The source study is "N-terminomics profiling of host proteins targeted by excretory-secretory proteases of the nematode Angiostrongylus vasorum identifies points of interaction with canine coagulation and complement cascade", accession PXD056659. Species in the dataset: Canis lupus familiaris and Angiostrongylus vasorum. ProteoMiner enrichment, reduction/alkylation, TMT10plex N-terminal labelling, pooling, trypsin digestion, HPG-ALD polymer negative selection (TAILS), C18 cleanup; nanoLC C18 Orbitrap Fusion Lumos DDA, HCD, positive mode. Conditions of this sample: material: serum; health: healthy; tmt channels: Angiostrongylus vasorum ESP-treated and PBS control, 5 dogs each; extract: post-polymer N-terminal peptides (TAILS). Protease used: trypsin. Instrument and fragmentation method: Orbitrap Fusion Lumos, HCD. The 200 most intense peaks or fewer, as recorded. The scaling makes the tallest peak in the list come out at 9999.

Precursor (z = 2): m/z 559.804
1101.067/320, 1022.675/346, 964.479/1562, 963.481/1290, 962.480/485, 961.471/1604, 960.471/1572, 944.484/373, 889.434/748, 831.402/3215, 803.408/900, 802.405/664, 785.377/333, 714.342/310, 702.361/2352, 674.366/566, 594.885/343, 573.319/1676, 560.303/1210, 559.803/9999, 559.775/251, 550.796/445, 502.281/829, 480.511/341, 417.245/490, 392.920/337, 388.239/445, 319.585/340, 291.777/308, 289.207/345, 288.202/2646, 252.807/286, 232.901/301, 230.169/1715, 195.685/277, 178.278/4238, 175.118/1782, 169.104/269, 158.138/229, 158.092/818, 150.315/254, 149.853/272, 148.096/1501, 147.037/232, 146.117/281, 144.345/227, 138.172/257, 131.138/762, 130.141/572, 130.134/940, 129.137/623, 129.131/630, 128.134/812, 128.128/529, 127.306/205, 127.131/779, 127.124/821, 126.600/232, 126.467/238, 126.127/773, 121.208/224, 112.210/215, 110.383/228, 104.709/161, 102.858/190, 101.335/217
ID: (+229.16)-SANAEELR (0.99)
Mods: a TMT 6/10/11-plex tag on the N-terminus | Cleavages seen: 7 of 7 | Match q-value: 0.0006 | Residues the ladder does not order: none
Interpreted peaks:
reporter: 126.13
reporter: 127.12
reporter: 127.13
reporter: 128.13
reporter: 128.13
reporter: 129.13
reporter: 129.14
reporter: 130.13
reporter: 130.14
reporter: 131.14
y1-NH3: 158.09
y1: 175.12
cleaved tag: 230.17
y2: 288.20
y2 isotope: 289.21
b2: 388.24
y3: 417.25
b3: 502.28
parent-H2O^2+: 550.80
parent^2+: 559.80
parent^2+ isotope: 560.30
b4: 573.32
a5: 674.37
b5: 702.36
y6-NH3: 714.34
y7-NH3: 785.38
y7: 802.41
a6: 803.41
b6: 831.40
b7: 944.48